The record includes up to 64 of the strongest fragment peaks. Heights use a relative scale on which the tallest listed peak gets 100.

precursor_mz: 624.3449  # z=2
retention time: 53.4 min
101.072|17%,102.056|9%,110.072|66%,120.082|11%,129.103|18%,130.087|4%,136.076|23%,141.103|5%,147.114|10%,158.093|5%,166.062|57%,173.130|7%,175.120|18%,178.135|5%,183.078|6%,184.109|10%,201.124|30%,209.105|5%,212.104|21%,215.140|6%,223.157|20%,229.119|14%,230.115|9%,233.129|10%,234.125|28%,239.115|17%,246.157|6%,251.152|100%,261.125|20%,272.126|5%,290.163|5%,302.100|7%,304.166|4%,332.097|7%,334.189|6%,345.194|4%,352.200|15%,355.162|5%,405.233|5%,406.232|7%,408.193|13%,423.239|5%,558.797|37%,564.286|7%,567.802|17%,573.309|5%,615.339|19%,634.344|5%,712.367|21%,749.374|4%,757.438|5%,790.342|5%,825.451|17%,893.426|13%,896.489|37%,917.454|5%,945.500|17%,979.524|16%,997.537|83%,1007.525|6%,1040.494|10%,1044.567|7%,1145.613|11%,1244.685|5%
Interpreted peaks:
ion	m/z
b2	251.15
y9	997.54
immonium H	110.07
y10-H2O++	558.80
y8	896.49
int(IS)	201.12
immonium Y	136.08
y6	712.37
a2	223.16
prec-H2O++	615.34
y1	175.12
y10++	567.80
y7	825.45
int(HT)	239.12
y9-H2O	979.52
b3	352.20
y3-NH3	408.19
int(IS-CO)	173.13
b3-H2O	334.19
b4	423.24
y1-NH3	158.09
y5-H2O++	304.17
Potential peptides:
* IHTAISSLSYR, secure, 99%
Formula: C55H90N16O17; Calculated monoisotopic mass: 1246.6670 Da; Cleavages seen: 6 of 10; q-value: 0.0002; Protein match: CDP-diacylglycerol--glycerol-3-phosphate 3-phosphatidyltransferase (PEL1, A0A1D8PQL5); Location: 187-197; Observed mass: 1246.675 Da; Residues whose order the peaks leave open: S6-Y10
Another precursor seems to contribute: VEEGDVVTVGQC[Carbamidomethyl]RPISK/3 at m/z 624.99, with y1 147.11, b2 229.12, y8 945.50, y9 1044.57, y10 1145.61, y11 1244.69

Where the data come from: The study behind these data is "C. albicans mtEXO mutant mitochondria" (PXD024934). This sample is of Candida albicans origin. Cleavage enzyme: trypsin. The spectra come from LTQ Orbitrap Elite, and fragmentation was by HCD.